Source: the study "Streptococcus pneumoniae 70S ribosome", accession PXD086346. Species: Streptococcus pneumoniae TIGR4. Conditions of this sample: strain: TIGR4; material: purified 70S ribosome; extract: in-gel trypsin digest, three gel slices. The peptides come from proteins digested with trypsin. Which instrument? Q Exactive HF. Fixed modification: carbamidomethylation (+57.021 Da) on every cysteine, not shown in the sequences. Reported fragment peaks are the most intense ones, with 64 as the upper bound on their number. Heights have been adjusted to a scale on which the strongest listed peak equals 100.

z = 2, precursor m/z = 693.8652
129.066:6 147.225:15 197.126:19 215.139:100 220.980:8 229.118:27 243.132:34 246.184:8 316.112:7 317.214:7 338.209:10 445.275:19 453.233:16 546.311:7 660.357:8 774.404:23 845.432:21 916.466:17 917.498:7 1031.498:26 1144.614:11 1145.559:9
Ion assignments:
- 215.139: a2
- 243.132: b2
- 229.118: internal LD
- 1031.498: y11
- 774.404: y8
- 845.432: y9
- 445.275: y5
- 916.466: y10
- 453.233: b4-H2O
- 1144.614: y12
- 338.209: b3-H2O
- 246.184: y2
- 660.357: y7
- 546.311: y6
- 317.214: y3
- 129.066: internal GA
Leading candidate: EILDAANNTGAAVK
Match probability: 99%
Could also be: -
Chemical formula: C58H99N17O22 | Calculated mass: 1385.7151 Da | Mass error: +0.6 ppm | Matched intensity: 84% | Cleavages seen: 10 of 13 | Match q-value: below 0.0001 | Protein match: Small ribosomal subunit protein uS7 (rpsG, Q97SQ4) | Residues: 123-136 | Protein's organism: Streptococcus pneumoniae | Order not fixed by the main ion series: E1-I2, G10-A11, V13-K14